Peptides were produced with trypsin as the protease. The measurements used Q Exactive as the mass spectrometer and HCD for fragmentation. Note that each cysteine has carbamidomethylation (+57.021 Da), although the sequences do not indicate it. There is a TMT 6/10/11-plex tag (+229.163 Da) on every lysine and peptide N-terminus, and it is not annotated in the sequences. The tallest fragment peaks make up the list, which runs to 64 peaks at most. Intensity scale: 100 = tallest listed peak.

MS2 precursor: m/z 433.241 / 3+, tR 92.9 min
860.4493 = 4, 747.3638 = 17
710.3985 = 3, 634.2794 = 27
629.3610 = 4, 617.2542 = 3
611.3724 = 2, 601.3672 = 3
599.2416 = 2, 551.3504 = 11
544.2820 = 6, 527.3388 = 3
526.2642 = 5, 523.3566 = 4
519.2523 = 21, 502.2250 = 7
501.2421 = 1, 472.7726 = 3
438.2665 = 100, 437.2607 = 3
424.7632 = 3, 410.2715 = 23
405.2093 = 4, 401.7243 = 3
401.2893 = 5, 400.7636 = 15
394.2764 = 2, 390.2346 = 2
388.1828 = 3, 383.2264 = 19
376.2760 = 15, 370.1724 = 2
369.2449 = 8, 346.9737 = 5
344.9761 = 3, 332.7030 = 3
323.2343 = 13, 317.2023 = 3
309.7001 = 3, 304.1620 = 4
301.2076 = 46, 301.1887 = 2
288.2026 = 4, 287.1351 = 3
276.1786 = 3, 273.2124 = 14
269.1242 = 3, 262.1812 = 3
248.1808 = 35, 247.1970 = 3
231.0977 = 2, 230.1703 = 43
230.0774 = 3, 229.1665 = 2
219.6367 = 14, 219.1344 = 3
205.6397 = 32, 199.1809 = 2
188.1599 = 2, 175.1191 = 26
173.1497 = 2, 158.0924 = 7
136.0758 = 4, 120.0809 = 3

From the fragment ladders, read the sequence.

A neutral mass of 1296.701 Da follows from the precursor at m/z 433.241 with charge 3+.

The y-ion series, read from the C-terminus, with a start of 19.018 (water plus a proton):
y1 175.1191: +156.1013 = R
y2 304.1620: +129.0429 = E
y3 405.2093: +101.0473 = T
y4 519.2523: +114.0430 = N
y5 634.2794: +115.0271 = D
y6 747.3638: +113.0844 = L/I
y7 860.4493: +113.0855 = L/I
End of the y ladder to MH+: 437.26 = a gap that fits A + H, after taking off the terminal +229.16 (order open)

b fragments, read from the N-terminus, starting with one proton (1.007):
b1 301.2076: +300.2003 = A with the terminal +229.16
b2 438.2665: +137.0589 = H
b3 551.3504: +113.0839 = L/I

Record: peptide AHLLDNTER, matched; mass 1296.699 Da, calculated. Caveat: nothing in these steps tells L from I.

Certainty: 0.99
Peak annotations:
158.09 → y1-NH3
175.12 → y1
219.64 → b2++
230.08 → int(DN)
230.17 → cleaved tag
231.10 → int(TE)
273.21 → a1
276.18 → b3++
287.14 → y2-NH3
301.21 → b1
304.16 → y2
388.18 → y3-NH3
390.23 → b5++
405.21 → y3
410.27 → a2
438.27 → b2
501.24 → y4-H2O
502.23 → y4-NH3
519.25 → y4
523.36 → a3
551.35 → b3
617.25 → y5-NH3
634.28 → y5
747.36 → y6
860.45 → y7